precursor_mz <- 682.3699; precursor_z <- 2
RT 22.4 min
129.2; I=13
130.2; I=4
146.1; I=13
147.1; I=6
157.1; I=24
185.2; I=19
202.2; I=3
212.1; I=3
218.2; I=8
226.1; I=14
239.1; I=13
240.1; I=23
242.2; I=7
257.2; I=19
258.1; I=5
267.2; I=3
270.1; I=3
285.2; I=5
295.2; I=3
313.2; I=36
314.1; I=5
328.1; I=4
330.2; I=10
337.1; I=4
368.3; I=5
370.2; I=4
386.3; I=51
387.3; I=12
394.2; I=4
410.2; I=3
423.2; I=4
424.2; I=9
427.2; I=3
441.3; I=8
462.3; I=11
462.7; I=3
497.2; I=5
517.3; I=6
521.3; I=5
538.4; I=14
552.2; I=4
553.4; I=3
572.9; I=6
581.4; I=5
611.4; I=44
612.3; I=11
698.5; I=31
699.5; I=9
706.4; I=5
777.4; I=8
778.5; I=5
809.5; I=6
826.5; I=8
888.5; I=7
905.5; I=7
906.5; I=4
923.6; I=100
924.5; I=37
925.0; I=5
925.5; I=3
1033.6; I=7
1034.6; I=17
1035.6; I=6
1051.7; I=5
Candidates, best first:
1. ALQQPQSPQPAAK (99%)
Modifications: none
Calculated monoisotopic mass: 1362.7256 Da
Precursor mass error: -0.2 ppm
Organism: Chlamydomonas reinhardtii
Neutral mass: 1362.725 Da
Order not fixed by the main ion series: A1-L2, P8-Q9, P10-A11, A12-K13
Identified fragments:
129.2; I=13 = y1-H2O
130.2; I=4 = ?
146.1; I=13 = ?
147.1; I=6 = ?
157.1; I=24 = a2
185.2; I=19 = b2
202.2; I=3 = ?
212.1; I=3 = ?
218.2; I=8 = y2
226.1; I=14 = ?
239.1; I=13 = ?
240.1; I=23 = ?
242.2; I=7 = ?
257.2; I=19 = ?
258.1; I=5 = ?
267.2; I=3 = ?
270.1; I=3 = ?
285.2; I=5 = a3
295.2; I=3 = b3-H2O
313.2; I=36 = b3
314.1; I=5 = ?
328.1; I=4 = ?
330.2; I=10 = ?
337.1; I=4 = ?
368.3; I=5 = y4-H2O
370.2; I=4 = ?
386.3; I=51 = y4
387.3; I=12 = y4 isotope
394.2; I=4 = ?
410.2; I=3 = ?
423.2; I=4 = b4-H2O
424.2; I=9 = b4-NH3
427.2; I=3 = ?
441.3; I=8 = b4
462.3; I=11 = y9++
462.7; I=3 = ?
497.2; I=5 = ?
517.3; I=6 = ?
521.3; I=5 = b5-NH3
538.4; I=14 = b5
552.2; I=4 = ?
553.4; I=3 = ?
572.9; I=6 = ?
581.4; I=5 = ?
611.4; I=44 = y6
612.3; I=11 = y6 isotope
698.5; I=31 = y7
699.5; I=9 = y7 isotope
706.4; I=5 = ?
777.4; I=8 = ?
778.5; I=5 = ?
809.5; I=6 = y8-NH3
826.5; I=8 = y8
888.5; I=7 = ?
905.5; I=7 = y9-H2O
906.5; I=4 = ?
923.6; I=100 = y9
924.5; I=37 = y9 isotope
925.0; I=5 = ?
925.5; I=3 = ?
1033.6; I=7 = y10-H2O
1034.6; I=17 = y10-NH3
1035.6; I=6 = y10-NH3 isotope
1051.7; I=5 = y10

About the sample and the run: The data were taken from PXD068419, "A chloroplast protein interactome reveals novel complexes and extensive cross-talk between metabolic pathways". The biological material was derived from Chlamydomonas reinhardtii. Experimental condition: material: cells; genotype: expressing Venus-3xFLAG-tagged chloroplast protein; treatment: anti-FLAG affinity purification; medium: TP medium, air bubbling, 150 umol photons m-2 s-1 light; extract: FLAG pull-down eluate, in-gel tryptic digest. Protein digestion was performed with trypsin. Which instrument? Orbitrap Fusion Lumos. The fragment scans are low resolution (about ±0.5 m/z).